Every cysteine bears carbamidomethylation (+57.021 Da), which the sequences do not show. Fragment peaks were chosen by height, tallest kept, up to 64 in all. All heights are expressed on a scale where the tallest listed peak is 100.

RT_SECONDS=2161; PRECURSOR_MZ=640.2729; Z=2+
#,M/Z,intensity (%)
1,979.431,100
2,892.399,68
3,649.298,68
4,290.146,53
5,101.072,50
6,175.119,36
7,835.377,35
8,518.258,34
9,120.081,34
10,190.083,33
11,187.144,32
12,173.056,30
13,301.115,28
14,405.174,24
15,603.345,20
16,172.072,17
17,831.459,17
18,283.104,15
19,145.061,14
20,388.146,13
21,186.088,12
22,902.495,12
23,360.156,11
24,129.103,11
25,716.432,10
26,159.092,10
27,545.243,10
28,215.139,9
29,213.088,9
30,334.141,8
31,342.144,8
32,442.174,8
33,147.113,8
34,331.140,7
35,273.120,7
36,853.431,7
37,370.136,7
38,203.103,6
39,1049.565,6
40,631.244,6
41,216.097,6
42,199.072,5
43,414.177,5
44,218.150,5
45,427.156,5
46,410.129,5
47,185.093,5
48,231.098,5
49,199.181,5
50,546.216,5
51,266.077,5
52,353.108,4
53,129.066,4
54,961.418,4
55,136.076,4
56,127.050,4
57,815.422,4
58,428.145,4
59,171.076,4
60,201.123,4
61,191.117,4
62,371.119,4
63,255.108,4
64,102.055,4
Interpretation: DGQSGWMLDDR [99%]
Modifications: none
Calculated mass: 1278.5299 Da
Precursor error: +1.1 ppm
Intensity explained: 66%
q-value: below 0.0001
Organism: Photorhabdus laumondii
Stretches of unproven order: D1-G2
Assignments:
175.119	y1 +R
290.146	y2 +D
405.174	y3 +D
518.258	y4 +L
649.298	y5 +M
835.377	y6 +W
892.399	y7 +G
979.431	y8 +S
173.056	b2 +DG
301.115	b3 +Q
388.146	b4 +S
631.244	b6 +GW
961.418	y8-18
545.243	y9-18^2
283.104	b3-18
370.136	b4-18
371.119	b4-17
427.156	b5-18
428.145	b5-17
145.061	a2
273.120	a3
360.156	a4
186.088	GQ internal
216.097	QS internal
331.140	SGW internal
101.072	imm Q
159.092	imm W
Probably co-isolated: ETFADIGQTVAK (2+, m/z 640.33): y1 147.113, y2 218.150, b2 231.098, y6 603.345, y7 716.432, y8 831.459, y9 902.495, y10 1049.565

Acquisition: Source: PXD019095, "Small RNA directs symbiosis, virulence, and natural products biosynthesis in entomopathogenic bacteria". Biological source: Photorhabdus laumondii. Digest: trypsin. Acquired on Q Exactive.